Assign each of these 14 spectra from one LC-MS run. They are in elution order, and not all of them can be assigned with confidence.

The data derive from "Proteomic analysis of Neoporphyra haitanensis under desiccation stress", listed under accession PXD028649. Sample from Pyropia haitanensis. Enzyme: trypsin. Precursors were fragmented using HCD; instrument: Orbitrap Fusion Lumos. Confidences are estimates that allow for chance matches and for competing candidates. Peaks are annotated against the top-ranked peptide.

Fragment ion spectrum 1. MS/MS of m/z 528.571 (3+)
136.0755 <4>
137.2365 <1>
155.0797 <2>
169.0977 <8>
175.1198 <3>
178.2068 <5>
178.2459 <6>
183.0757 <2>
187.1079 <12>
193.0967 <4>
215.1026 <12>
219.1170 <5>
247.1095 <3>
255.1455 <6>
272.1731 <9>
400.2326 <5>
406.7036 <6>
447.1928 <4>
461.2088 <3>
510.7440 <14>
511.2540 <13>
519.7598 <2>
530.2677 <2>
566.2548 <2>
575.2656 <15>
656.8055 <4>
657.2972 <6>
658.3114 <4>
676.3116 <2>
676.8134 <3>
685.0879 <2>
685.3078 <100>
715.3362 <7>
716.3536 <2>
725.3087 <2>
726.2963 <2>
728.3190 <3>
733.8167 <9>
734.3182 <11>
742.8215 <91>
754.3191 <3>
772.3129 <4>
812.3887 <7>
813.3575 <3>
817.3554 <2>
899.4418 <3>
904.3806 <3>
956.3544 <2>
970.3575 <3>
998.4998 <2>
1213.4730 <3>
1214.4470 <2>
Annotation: 175.1198 is y1 +R; 272.1731 is y2 +P; 400.2326 is y3 +Q; 658.3114 is y5 +EE; 715.3362 is y6 +G; 812.3887 is y7 +P; 406.7036 is y7++; 899.4418 is y8 +S; 998.4998 is y9 +V; 575.2656 is y10++ +E(+21.98); 656.8055 is y11++ +Y; 685.3078 is y12++ +G; 742.8215 is y13++ +D; 215.1026 is b2 +VD; 772.3129 is b7; 255.1455 is y2-NH3; 511.2540 is y4-H2O; 566.2548 is y10-H2O++; 676.3116 is y12-H2O++; 733.8167 is y13-H2O++; 734.3182 is y13-NH3++; 754.3191 is b7-H2O; 187.1079 is a2; 136.0755 is imm(Y)
Hits:
1. VDGYEVSPGEEQPR with a sodium ion in place of a proton (+21.982 Da) (unlocalised) - 90%

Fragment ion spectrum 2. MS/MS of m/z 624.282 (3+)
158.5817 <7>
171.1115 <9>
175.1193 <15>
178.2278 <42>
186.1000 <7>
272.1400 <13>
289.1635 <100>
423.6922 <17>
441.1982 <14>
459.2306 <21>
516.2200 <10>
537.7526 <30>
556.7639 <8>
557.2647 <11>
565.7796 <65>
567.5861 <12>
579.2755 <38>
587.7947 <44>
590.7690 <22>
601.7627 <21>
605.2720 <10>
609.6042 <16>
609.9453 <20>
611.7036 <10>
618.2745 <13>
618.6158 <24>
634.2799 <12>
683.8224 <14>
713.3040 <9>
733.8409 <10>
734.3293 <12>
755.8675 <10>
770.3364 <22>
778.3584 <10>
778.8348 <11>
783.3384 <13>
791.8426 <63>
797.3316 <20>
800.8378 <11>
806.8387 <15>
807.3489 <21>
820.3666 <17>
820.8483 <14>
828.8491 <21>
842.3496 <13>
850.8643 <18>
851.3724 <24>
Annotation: 175.1193 is y1 +R; 289.1635 is y2 +N; 634.2799 is y5 +ETD; 797.3316 is y6 +Y; 850.8643 is y14++; 605.2720 is y15+++ +I; 171.1115 is b2 +GI; 537.7526 is b10++; 734.3293 is b13++ +YET; 791.8426 is b14++ +D; 272.1400 is y2-NH3; 842.3496 is y14-NH3++; 783.3384 is b14-NH3++; 618.2745 is precursor-H2O+++; 618.6158 is precursor-NH3+++; 851.3724 is y14++ isotope
Hits:
1. GITINTAHVEYETDNR + a calcium ion in place of two protons (+37.947 Da) (site open) - 40%
2. other - 60%

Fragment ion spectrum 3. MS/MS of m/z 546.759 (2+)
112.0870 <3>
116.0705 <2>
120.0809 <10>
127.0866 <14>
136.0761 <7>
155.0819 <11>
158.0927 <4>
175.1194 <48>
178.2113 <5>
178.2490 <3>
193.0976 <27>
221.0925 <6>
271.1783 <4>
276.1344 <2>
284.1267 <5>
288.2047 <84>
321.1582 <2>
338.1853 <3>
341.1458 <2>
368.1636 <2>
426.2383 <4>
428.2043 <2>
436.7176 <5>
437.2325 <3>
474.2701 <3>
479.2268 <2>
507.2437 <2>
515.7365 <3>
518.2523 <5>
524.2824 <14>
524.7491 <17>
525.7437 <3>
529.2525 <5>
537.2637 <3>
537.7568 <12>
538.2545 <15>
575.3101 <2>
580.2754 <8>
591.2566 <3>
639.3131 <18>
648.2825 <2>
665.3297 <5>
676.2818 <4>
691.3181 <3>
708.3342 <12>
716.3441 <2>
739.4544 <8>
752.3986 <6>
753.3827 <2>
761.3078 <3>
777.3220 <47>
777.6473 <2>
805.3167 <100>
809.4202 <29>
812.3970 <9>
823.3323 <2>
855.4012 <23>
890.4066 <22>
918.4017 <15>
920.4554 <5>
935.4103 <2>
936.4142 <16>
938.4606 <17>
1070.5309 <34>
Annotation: none made
Hits: no reliable match

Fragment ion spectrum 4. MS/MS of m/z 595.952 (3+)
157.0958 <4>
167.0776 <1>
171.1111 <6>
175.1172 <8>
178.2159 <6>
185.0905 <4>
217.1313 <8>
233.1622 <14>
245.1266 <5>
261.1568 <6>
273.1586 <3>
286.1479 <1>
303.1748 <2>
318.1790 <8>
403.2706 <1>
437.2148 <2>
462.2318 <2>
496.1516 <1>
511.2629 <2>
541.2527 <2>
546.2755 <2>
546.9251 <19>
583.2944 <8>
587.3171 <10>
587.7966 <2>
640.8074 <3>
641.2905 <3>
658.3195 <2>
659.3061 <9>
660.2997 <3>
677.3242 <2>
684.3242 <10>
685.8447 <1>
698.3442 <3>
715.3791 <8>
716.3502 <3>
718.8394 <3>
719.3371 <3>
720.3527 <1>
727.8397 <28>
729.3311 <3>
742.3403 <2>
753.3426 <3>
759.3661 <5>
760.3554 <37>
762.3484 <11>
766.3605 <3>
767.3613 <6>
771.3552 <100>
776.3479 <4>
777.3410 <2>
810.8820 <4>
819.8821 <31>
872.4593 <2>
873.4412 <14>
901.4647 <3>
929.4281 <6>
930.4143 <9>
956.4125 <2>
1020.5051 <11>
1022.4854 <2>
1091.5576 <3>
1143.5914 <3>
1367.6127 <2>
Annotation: 175.1172 is y1 +R; 303.1748 is y2 +Q; 587.3171 is y5 +GNI; 715.3791 is y6 +Q; 583.2944 is y10++; 640.8074 is y11++ +D; 684.3242 is y12++ +S; 727.8397 is y13++ +S; 771.3552 is y14++ +S; 819.8821 is y15++ +P; 546.9251 is y15+++; 245.1266 is b2 +FP; 286.1479 is y2-NH3; 718.8394 is y13-H2O++; 762.3484 is y14-H2O++; 810.8820 is y15-H2O++; 217.1313 is a2; 157.0958 is int PS-CO; 185.0905 is int PS; 719.3371 is y13-H2O++ isotope
Hits:
1. FPSSSDLESVQGNIQR and a sodium ion in place of a proton (+21.982 Da), position not fixed by the fragments - 90%

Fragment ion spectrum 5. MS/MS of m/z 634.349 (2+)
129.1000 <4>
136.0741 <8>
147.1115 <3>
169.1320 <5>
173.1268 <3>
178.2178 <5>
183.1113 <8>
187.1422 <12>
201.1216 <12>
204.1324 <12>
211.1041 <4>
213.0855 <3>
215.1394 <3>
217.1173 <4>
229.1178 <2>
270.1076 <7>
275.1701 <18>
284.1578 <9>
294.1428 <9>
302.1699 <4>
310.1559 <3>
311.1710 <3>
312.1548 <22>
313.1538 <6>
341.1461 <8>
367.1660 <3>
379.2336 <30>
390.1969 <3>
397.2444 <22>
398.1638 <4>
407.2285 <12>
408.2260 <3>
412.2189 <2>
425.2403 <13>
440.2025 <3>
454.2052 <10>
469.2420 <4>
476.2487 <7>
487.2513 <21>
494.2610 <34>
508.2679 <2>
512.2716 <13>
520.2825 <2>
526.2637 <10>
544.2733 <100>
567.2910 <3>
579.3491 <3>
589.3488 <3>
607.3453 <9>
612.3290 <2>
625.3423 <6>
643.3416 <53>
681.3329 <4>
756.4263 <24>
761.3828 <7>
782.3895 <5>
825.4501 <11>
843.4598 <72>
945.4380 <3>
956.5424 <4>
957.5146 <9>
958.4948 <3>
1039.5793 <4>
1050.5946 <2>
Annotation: 147.1115 is y1 +K; 204.1324 is y2 +G; 275.1701 is y3 +A; 390.1969 is y4 +D; 487.2513 is y5 +P; 544.2733 is y6 +G; 643.3416 is y7 +V; 756.4263 is y8 +L; 843.4598 is y9 +S; 956.5424 is y10 +I; 1039.5793 is y11 +T(-18.01); 229.1178 is b2 +EV; 312.1548 is b3 +T(-18.01); 425.2403 is b4 +I; 512.2716 is b5 +S; 469.2420 is y5-H2O; 526.2637 is y6-H2O; 825.4501 is y9-H2O; 211.1041 is b2-H2O; 294.1428 is b3-H2O; 407.2285 is b4-H2O; 494.2610 is b5-H2O; 607.3453 is b6-H2O; 201.1216 is a2; 284.1578 is a3; 397.2444 is a4; 625.3423 is precursor-H2O++; 183.1113 is int VT(-18.01); 213.0855 is int PD; 270.1076 is int GPD; 341.1461 is int GPDA
Hits:
1. EVT(-18.01)ISLVGPDAGK - 90%
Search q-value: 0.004

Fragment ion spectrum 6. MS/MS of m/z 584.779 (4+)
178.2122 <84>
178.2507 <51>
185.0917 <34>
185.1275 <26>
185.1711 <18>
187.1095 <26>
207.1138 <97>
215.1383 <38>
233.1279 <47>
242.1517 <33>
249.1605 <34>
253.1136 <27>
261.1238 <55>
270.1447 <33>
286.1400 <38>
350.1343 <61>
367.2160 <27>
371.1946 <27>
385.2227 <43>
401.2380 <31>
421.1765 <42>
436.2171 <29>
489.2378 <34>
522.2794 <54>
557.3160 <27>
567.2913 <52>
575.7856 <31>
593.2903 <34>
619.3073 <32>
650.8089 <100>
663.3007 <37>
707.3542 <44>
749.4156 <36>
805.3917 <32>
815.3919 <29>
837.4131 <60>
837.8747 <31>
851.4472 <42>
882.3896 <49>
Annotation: 385.2227 is y3 +HTK; 522.2794 is y4 +H; 749.4156 is y6 +NI; 593.2903 is y10++; 650.8089 is y11++ +D; 707.3542 is y12++ +I; 837.4131 is y14++ +PY; 350.1343 is b3 +AYD; 421.1765 is b4 +A; 663.3007 is b6 +LE; 367.2160 is y3-H2O; 207.1138 is a2; 489.2378 is int PYID
Hits:
1. AYDALEPYIDSTTM(+15.99)NIHHTK - 90%
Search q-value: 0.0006

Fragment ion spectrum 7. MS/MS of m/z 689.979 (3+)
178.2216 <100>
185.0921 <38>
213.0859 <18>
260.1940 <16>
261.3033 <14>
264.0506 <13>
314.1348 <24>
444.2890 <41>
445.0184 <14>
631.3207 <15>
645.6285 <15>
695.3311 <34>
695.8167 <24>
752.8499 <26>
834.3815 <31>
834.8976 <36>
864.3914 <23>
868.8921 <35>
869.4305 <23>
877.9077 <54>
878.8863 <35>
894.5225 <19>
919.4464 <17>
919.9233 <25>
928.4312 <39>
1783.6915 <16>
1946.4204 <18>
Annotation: 260.1940 is y2 +IK; 444.2890 is y4 +PS; 631.3207 is y11++; 695.3311 is y13++ +GA; 752.8499 is y14++ +D; 834.3815 is y15++ +Y; 877.9077 is y16++ +S; 928.4312 is y17++ +T; 213.0859 is b2 +DP; 314.1348 is b3 +T; 868.8921 is y16-H2O++; 919.9233 is y17-NH3++; 185.0921 is a2
Hits:
1. DPTSYDGAESIAELHPSIK with a calcium ion in place of two protons (+37.947 Da) (unlocalised) - 40%
2. other - 60%

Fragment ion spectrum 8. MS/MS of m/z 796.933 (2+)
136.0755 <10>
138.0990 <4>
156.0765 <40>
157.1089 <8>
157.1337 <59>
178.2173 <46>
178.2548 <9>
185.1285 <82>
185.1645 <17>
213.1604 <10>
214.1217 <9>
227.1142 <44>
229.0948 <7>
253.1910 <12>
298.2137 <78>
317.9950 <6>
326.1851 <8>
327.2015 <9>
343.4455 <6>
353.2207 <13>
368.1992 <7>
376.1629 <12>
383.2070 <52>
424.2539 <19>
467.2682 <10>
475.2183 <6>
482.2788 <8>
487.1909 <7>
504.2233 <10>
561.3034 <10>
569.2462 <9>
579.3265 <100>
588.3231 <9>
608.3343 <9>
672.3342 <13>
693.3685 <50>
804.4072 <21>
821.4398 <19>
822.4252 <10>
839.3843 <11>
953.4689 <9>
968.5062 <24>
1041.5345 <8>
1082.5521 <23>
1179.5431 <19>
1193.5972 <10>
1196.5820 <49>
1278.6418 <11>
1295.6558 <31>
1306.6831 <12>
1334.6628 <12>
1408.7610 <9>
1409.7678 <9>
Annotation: 156.0765 is y1 +H; 227.1142 is y2 +A; 326.1851 is y3 +V; 383.2070 is y4 +G; 482.2788 is y5 +V; 579.3265 is y6 +P; 693.3685 is y7 +N; 821.4398 is y8 +Q; 968.5062 is y9 +F; 1082.5521 is y10 +N; 1196.5820 is y11 +N; 1295.6558 is y12 +V; 1408.7610 is y13 +I; 185.1285 is b2 +AI; 298.2137 is b3 +I; 804.4072 is y8-NH3; 1179.5431 is y11-NH3; 1278.6418 is y12-NH3; 608.3343 is b6-NH3; 157.1337 is a2; 185.1645 is int IV-CO; 213.1604 is int IV; 214.1217 is int VN; 229.0948 is int NN; 327.2015 is int IVN; 353.2207 is int PVGV; 376.1629 is int NNF; 504.2233 is int NNFQ; 1409.7678 is y13 isotope
Hits:
1. AIIVNNFQNPVGVAH - 99%
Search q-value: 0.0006

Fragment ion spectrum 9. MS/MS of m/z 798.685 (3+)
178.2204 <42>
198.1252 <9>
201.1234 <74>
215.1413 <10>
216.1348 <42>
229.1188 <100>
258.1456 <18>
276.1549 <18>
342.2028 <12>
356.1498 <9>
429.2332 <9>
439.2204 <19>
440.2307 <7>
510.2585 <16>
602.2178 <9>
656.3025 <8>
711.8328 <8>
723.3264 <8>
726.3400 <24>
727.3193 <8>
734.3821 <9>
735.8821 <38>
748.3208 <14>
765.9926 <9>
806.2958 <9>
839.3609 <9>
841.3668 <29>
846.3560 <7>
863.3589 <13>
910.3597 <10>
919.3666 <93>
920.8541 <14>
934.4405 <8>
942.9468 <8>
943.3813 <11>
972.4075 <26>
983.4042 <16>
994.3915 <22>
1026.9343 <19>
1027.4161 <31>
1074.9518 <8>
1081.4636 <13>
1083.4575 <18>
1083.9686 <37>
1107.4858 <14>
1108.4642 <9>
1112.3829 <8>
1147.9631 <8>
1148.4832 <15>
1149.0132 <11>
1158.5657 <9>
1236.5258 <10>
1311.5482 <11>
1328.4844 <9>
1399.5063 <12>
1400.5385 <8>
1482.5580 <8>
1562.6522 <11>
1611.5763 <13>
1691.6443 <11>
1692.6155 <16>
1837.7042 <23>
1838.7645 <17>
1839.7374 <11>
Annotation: 276.1549 is y2 +EK; 439.2204 is y3 +Y; 510.2585 is y4 +A; 726.3400 is y6 +SE; 841.3668 is y7 +D; 972.4075 is y8 +M; 1236.5258 is y10 +E(+21.98)L; 1482.5580 is y12 +MD; 806.2958 is y13++ +E; 1837.7042 is y15 +PE; 919.3666 is y15++; 983.4042 is y16++ +K; 1026.9343 is y17++ +S; 1083.4575 is y18++ +L; 229.1188 is b2 +VE; 342.2028 is b3 +L; 429.2332 is b4 +S; 711.8328 is b12++; 258.1456 is y2-H2O; 910.3597 is y15-H2O++; 1074.9518 is y18-NH3++; 201.1234 is a2; 198.1252 is int SK-H2O; 216.1348 is int SK; 602.2178 is int PEEMD; 1083.9686 is y18++ isotope
Hits:
1. VELSKPEEMDELMDSEAYEK plus a sodium ion in place of a proton (+21.982 Da), site not determined - 90%

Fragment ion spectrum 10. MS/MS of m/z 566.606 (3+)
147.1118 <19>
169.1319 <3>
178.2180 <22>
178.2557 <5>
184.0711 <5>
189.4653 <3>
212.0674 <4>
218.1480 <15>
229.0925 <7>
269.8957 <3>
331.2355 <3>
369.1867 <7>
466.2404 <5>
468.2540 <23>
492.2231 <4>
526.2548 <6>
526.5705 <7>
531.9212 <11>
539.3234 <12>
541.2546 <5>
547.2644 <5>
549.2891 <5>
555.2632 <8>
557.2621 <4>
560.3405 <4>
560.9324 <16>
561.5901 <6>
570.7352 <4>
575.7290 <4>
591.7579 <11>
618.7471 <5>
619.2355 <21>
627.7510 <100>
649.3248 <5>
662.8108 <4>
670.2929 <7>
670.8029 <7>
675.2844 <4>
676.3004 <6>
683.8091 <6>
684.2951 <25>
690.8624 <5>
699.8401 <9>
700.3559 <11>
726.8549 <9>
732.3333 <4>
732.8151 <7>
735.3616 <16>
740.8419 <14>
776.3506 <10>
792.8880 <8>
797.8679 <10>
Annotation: 147.1118 is y1 +K; 218.1480 is y2 +A; 331.2355 is y3 +L; 649.3248 is y12++; 699.8401 is y13++ +T; 735.3616 is y14++ +A; 229.0925 is b2 +NN; 726.8549 is y14-NH3++; 212.0674 is b2-NH3; 560.9324 is precursor-NH3+++
Hits:
1. NNATSSQGVLEDILAK plus a calcium ion in place of two protons (+37.947 Da), site not determined - 40%
2. other - 60%

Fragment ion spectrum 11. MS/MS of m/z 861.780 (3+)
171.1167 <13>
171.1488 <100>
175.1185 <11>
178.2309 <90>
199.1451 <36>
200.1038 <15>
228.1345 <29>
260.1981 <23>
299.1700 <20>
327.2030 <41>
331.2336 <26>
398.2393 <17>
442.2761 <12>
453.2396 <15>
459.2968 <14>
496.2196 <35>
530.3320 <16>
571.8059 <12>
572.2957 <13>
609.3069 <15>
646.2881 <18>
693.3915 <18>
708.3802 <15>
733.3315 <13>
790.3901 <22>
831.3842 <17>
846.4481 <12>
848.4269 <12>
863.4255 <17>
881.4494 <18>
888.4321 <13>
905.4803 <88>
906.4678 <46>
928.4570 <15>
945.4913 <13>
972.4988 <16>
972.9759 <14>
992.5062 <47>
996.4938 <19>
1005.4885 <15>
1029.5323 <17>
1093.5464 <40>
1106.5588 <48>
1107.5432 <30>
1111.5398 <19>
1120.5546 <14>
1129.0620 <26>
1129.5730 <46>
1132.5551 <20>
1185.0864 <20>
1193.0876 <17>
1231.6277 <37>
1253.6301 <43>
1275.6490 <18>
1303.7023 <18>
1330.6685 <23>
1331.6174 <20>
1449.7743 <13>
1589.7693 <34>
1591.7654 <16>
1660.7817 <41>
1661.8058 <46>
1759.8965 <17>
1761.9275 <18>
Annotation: none made
Hits: unassigned

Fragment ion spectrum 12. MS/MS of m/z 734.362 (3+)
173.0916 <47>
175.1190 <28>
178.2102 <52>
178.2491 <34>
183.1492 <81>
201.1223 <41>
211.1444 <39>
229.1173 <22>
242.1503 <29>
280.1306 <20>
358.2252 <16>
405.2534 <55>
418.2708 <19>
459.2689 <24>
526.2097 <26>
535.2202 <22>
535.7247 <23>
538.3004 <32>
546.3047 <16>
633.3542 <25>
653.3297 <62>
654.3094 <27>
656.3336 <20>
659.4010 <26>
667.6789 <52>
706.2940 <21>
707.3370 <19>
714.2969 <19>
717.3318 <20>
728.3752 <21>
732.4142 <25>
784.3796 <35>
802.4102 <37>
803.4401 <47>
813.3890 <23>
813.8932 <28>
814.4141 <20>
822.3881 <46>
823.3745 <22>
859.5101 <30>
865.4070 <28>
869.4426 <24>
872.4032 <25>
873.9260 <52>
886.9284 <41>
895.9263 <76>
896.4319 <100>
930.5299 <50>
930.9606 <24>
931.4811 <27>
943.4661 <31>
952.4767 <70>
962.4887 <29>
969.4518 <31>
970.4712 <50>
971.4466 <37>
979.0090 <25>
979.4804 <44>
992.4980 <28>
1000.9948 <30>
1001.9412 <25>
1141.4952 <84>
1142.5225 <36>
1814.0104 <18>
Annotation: 418.2708 is y4; 659.4010 is y6 +LQ; 859.5101 is y8 +SI; 707.3370 is y13++; 822.3881 is y15++ +TE; 895.9263 is y16++ +F; 952.4767 is y17++ +L; 1000.9948 is y18++ +P; 201.1223 is y4-NH3++; 813.3890 is y15-H2O++; 813.8932 is y15-NH3++; 886.9284 is y16-H2O++; 943.4661 is y17-H2O++; 992.4980 is y18-NH3++; 280.1306 is b3-H2O; 173.0916 is a2; 896.4319 is y16++ isotope
Hits:
1. EAPLFTEQDTTASILQTGIK plus a calcium ion in place of two protons (+37.947 Da), site not determined - 40%
2. other - 60%

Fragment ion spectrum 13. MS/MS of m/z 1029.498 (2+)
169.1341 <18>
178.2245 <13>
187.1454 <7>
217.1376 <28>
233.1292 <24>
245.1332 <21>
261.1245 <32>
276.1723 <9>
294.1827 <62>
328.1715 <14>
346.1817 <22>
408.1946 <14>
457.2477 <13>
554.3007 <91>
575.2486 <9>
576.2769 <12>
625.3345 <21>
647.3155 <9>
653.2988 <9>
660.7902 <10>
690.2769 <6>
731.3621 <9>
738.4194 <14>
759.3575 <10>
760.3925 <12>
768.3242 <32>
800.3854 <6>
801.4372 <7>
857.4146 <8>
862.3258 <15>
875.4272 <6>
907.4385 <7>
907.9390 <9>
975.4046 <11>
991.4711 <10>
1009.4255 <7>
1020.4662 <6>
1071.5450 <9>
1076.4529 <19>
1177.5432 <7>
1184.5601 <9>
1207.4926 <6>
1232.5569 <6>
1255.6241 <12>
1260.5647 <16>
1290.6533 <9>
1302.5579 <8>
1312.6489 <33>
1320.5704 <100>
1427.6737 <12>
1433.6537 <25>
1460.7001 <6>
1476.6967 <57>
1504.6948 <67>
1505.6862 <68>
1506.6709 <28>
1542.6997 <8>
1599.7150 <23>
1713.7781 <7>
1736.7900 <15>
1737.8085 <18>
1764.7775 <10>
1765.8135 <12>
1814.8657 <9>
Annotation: 294.1827 is y2 +FK; 457.2477 is y3 +Y; 554.3007 is y4 +P; 625.3345 is y5 +A; 738.4194 is y6 +I; 1290.6533 is y12; 1427.6737 is y13 +D(+21.98); 1542.6997 is y14 +D; 1599.7150 is y15 +G; 907.4385 is y17++ +TL; 245.1332 is b2 +LM; 346.1817 is b3 +T; 768.3242 is b7; 1009.4255 is b10 +GPS; 1320.5704 is b13 +PVD; 1433.6537 is b14 +I; 1504.6948 is b15 +A; 1764.7775 is b17 +PY; 276.1723 is y2-H2O; 328.1715 is b3-H2O; 1302.5579 is b13-H2O; 217.1376 is a2; 1476.6967 is a15; 233.1292 is int PY-CO; 261.1245 is int PY; 408.1946 is int PYF; 907.9390 is y17++ isotope; 1505.6862 is b15 isotope
Hits:
1. LMTLGDDGPSPVDIAPYFK with a sodium ion in place of a proton (+21.982 Da) (unlocalised) - 90%

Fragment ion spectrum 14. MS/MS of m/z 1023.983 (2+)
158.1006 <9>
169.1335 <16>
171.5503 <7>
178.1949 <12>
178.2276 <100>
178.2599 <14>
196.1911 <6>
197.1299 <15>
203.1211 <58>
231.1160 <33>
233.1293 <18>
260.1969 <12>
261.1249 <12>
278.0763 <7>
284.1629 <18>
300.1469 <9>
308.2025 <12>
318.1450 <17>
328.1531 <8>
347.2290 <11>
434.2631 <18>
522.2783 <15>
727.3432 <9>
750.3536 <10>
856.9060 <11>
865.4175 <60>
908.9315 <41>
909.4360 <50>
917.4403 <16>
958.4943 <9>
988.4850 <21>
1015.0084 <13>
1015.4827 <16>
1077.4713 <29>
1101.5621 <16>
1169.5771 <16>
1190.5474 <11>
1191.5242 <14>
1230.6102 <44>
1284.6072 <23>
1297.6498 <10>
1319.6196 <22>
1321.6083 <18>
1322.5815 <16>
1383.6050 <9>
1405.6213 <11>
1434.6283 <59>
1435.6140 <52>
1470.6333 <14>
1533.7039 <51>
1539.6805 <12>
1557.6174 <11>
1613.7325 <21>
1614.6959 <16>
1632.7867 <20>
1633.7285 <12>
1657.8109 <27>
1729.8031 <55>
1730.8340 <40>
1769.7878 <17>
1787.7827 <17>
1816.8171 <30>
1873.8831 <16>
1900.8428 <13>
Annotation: 260.1969 is y2 +IK; 347.2290 is y3 +S; 434.2631 is y4 +S; 1077.4713 is y9; 1190.5474 is y10 +I; 1319.6196 is y11 +E; 1434.6283 is y12 +D; 1533.7039 is y13 +V; 1632.7867 is y14 +V; 1729.8031 is y15 +P; 865.4175 is y15++; 1816.8171 is y16 +S; 908.9315 is y16++; 231.1160 is b2 +MV; 318.1450 is b3 +S; 1321.6083 is b12; 1613.7325 is b14 +YE; 1787.7827 is b16 +SS; 1900.8428 is b17 +I; 856.9060 is y15-NH3++; 1769.7878 is b16-H2O; 203.1211 is a2; 1015.4827 is precursor-NH3++; 169.1335 is int PV-CO; 197.1299 is int PV; 284.1629 is int VSP; 909.4360 is y16++ isotope
Hits:
1. MVSPVVDEIAEEYESSIK, carrying a sodium ion in place of a proton (+21.982 Da) at an undetermined site - 90%